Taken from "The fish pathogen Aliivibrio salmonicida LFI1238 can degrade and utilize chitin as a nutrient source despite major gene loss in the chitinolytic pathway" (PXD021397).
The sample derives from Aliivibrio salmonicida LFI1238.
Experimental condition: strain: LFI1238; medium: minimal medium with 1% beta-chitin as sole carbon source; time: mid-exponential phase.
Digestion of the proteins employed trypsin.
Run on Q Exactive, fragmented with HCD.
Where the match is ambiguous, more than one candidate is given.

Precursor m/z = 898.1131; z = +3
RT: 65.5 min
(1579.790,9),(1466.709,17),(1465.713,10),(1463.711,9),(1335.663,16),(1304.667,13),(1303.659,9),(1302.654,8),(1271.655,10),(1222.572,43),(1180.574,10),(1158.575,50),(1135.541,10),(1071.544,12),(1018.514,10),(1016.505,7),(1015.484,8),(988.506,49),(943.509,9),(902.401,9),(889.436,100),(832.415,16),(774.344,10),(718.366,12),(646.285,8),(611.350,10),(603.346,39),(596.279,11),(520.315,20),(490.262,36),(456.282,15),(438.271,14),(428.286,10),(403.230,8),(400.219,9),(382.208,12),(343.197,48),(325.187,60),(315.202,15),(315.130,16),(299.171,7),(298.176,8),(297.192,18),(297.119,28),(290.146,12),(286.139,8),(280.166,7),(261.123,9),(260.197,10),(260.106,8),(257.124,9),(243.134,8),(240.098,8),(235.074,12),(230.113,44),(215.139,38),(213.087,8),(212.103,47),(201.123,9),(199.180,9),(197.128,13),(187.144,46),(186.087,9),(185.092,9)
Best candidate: GATLIGSGIEAMQQISM(ox)VGNDLSLDR
Reliability: 99%
Mods: oxidation on M17
Formula: C111H190N32O41S2
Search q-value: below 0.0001
Precursor neutral mass: 2691.317 Da
Ions assigned: [(187.144, "internal-TL-CO"), (197.128, "internal-TL-H2O"), (201.123, "internal-IS"), (212.103, "b3-H2O"), (215.139, "internal-TL"), (230.113, "b3"), (235.074, "internal-SM(ox)"), (243.134, "internal-IE"), (257.124, "internal-QQ"), (260.106, "internal-MQ"), (290.146, "y2"), (315.202, "a4"), (325.187, "b4-H2O"), (343.197, "b4"), (403.230, "y3"), (428.286, "a5"), (438.271, "b5-H2O"), (456.282, "b5"), (490.262, "y4"), (603.346, "y5"), (718.366, "y6"), (832.415, "y7"), (889.436, "y8"), (988.506, "y9"), (1071.544, "y10-CH4SO"), (1135.541, "y10"), (1158.575, "y11-CH4SO"), (1222.572, "y11"), (1271.655, "y12-CH4SO"), (1335.663, "y12"), (1463.711, "y13")]